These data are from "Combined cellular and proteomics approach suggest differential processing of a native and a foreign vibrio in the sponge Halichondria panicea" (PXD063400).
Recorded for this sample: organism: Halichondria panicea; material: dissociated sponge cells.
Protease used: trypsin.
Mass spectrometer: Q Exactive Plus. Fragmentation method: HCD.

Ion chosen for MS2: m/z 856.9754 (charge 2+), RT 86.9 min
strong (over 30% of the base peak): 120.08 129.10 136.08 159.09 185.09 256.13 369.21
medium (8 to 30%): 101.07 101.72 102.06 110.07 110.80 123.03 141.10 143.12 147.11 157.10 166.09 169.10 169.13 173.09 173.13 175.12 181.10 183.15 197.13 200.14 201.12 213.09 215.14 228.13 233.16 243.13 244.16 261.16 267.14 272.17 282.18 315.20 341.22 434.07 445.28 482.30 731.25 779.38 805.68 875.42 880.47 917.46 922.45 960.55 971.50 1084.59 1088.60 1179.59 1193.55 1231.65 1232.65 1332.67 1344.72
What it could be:
1. SPAIIFIDEIDAIAPK, probability 0.99
Modified residues: none; Formula: C80H129N17O24; Theoretical neutral mass: 1711.9396 Da; Bond coverage: 9 of 15
Assigned peaks: 102.06: imm(E), 120.08: imm(F), 129.10: y1-H2O, 147.11: y1, 157.10: a2, 185.09: b2, 228.13: a3, 244.16: y2, 256.13: b3, 282.18: PAI internal, 315.20: y3, 341.22: a4, 369.21: b4, 445.28: AIIF internal, 482.30: b5, 971.50: y9, 1084.59: y10, 1231.65: y11, 1232.65: y11 isotope, 1344.72: y12